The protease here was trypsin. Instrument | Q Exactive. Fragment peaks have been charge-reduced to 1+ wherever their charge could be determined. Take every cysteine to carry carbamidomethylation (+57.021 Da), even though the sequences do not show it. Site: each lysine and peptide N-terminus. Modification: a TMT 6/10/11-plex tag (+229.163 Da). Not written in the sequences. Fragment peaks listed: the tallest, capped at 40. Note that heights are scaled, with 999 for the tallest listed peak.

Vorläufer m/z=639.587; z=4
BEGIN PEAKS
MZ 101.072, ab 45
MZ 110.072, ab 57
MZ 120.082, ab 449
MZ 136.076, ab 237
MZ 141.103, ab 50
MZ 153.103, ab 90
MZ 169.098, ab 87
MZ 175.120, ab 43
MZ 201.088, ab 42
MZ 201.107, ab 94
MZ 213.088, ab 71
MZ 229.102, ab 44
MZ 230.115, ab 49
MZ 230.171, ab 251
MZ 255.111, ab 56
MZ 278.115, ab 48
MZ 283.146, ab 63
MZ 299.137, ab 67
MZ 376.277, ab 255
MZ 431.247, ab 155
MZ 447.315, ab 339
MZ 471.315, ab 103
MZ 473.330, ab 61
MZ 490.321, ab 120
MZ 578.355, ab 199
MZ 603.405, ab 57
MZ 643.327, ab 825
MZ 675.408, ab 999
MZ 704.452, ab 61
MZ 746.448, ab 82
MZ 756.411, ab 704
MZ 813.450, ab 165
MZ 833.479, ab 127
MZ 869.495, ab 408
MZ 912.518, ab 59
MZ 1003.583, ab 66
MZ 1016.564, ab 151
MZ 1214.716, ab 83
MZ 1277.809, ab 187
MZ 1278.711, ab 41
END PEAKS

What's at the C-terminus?
Lysine, written K.

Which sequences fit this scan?
SNPDIIFYGGAETQSAPMAK, 99%

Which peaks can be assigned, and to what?
Imm-Q	101.072
Imm-F	120.082
Imm-Y	136.076
internal AP-CO	141.103
internal AP	169.098
internal AE	201.088
internal PM-CO	201.107
internal PD	213.088
internal PM	229.102
internal TQ	230.115
tag ion	230.171
internal YGG	278.115
y1	376.277
b2	431.247
y2	447.315
y3	578.355
b4	643.327
y4	675.408
y5	746.448
b5	756.411
y6	833.479
b6	869.495
b7	1016.564

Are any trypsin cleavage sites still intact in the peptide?
Zero.

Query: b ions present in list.
b2, b4, b5, b6 and b7.